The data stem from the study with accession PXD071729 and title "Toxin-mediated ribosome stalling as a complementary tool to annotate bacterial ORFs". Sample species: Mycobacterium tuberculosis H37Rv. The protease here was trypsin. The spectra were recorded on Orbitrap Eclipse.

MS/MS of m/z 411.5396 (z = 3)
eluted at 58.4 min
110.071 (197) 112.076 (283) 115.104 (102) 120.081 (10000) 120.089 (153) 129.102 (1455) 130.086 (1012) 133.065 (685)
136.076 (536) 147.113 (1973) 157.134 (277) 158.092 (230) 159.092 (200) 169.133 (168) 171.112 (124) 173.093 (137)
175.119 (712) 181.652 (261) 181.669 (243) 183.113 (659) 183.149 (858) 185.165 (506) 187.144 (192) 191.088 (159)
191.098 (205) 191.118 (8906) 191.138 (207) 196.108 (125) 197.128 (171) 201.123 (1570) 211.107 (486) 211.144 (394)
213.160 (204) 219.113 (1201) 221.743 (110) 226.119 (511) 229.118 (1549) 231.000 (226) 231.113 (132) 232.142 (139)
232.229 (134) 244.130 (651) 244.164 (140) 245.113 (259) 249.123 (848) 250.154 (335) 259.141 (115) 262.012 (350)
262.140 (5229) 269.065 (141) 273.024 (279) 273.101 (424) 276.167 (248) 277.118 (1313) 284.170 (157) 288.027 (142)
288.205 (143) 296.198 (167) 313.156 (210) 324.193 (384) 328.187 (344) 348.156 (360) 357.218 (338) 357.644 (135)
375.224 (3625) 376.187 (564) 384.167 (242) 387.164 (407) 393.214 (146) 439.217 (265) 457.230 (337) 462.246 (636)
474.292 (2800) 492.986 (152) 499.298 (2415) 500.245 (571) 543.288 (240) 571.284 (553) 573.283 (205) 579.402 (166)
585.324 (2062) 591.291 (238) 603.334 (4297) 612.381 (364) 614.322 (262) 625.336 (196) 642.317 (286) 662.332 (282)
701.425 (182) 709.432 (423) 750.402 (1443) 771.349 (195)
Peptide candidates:
- DRDLAAEWTR - probable, 90%
Modifications: none
Chemical formula: C52H81N17O18
Calculated mass: 1231.5945 Da
Explained intensity: 8%
Protein match: Nucleotidyl transferase AbiEii/AbiGii toxin family protein (Rv0078A, L7N686)
Position in protein: 183-192
Observed mass: 1231.597 Da
Stretches of unproven order: D1-D3
Peak assignments:
158.09 → y1-NH3
159.09 → Imm-W
175.12 → y1
259.14 → y2-NH3
276.17 → y2
313.16 → b6-NH3²⁺
387.16 → b3
462.25 → y3
500.25 → b4
543.29 → a5
571.28 → b5
573.28 → y4-H2O
591.29 → y4
614.32 → a6
642.32 → b6
662.33 → y5
771.35 → b7
Likely co-fragmented peptide: AFEVLDK, charge 2, m/z 411.22; its peaks: y1 147.11, b2 219.11, y2 262.14, b3 348.16, y3 375.22, y4 474.29, y5 603.33, y6 750.40